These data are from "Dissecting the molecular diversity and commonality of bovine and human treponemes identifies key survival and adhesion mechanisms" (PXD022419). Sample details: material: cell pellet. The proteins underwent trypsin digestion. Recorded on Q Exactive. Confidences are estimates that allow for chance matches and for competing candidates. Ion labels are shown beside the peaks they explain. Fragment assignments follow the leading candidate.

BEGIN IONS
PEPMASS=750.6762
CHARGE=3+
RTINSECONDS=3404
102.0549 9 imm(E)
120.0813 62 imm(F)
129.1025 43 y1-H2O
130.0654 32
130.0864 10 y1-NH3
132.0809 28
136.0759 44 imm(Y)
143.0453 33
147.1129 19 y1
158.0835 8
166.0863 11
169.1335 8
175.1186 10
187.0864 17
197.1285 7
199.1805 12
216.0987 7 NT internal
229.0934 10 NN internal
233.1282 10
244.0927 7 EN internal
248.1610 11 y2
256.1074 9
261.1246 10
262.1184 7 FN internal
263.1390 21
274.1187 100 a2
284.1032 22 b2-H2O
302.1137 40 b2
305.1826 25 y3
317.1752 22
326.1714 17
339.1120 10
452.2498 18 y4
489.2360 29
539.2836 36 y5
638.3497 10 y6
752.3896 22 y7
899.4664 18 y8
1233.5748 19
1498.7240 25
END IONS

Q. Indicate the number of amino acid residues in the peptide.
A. 19 residues in total.

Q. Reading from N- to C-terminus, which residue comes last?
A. Residue: lysine (K).

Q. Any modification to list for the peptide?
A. None.

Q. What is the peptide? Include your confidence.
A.
1. DWENNTEKGNYFNVSFGTK [near certain, 99%]

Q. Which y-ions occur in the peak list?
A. y1, y2, y3, y4, y5, y6, y7 and y8.

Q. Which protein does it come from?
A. Major surface protein (FUT82_13720, A0AAE6IVI7, Treponema phagedenis), residues 366 to 384 (not unique: other genes encoding it, 1).

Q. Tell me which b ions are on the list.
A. b2.